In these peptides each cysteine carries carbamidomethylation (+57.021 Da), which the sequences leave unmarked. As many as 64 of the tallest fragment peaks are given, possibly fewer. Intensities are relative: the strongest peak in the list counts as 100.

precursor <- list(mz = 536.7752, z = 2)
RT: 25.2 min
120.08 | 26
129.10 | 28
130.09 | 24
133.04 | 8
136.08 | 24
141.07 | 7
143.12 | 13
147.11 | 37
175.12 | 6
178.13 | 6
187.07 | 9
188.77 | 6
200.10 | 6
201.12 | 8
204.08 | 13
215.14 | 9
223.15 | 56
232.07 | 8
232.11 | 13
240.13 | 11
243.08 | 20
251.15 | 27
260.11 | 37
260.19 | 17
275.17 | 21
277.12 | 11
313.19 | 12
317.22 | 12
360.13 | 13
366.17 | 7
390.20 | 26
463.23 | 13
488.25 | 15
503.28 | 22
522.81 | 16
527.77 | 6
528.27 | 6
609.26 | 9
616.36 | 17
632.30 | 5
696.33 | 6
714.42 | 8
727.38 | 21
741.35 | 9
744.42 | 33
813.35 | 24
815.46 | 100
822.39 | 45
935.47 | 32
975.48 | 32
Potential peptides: {"HIDEGGFGIK": 0.99}
Calculated monoisotopic mass: 1071.5349 Da
Mass error: +0.9 ppm
Bond coverage: 7 of 9
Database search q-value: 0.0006
From protein: Integrator complex subunit 1 RPB2-binding domain-containing protein (ints-1, O01483)
Species: Caenorhabditis elegans
Neutral mass: 1071.536 Da
Residues the ladder does not order: E4-G6
Fragment ions:
120.08 | 26 "immonium F"
129.10 | 28 "y_1-H2O"
130.09 | 24 "y_1-NH3"
133.04 | 8 "none"
136.08 | 24 "none"
141.07 | 7 "none"
143.12 | 13 "none"
147.11 | 37 "y_1"
175.12 | 6 "none"
178.13 | 6 "none"
187.07 | 9 "none"
188.77 | 6 "none"
200.10 | 6 "none"
201.12 | 8 "none"
204.08 | 13 "none"
215.14 | 9 "none"
223.15 | 56 "a_2"
232.07 | 8 "none"
232.11 | 13 "none"
240.13 | 11 "none"
243.08 | 20 "none"
251.15 | 27 "b_2"
260.11 | 37 "none"
260.19 | 17 "y_2"
275.17 | 21 "none"
277.12 | 11 "none"
313.19 | 12 "none"
317.22 | 12 "y_3"
360.13 | 13 "none"
366.17 | 7 "b_3"
390.20 | 26 "none"
463.23 | 13 "none"
488.25 | 15 "none"
503.28 | 22 "none"
522.81 | 16 "none"
527.77 | 6 "prec-H2O++"
528.27 | 6 "none"
609.26 | 9 "b_6"
616.36 | 17 "none"
632.30 | 5 "none"
696.33 | 6 "none"
714.42 | 8 "none"
727.38 | 21 "none"
741.35 | 9 "none"
744.42 | 33 "none"
813.35 | 24 "b_8"
815.46 | 100 "none"
822.39 | 45 "y_8"
935.47 | 32 "y_9"
975.48 | 32 "none"

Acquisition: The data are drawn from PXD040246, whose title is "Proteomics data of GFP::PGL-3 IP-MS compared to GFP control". Derived from Caenorhabditis elegans. Experimental condition: material: embryos; treatment: heat stress (26 °C); extract: GFP-Trap immunoprecipitation. Protease: trypsin. Recorded with HCD fragmentation (instrument: Orbitrap Exploris 480).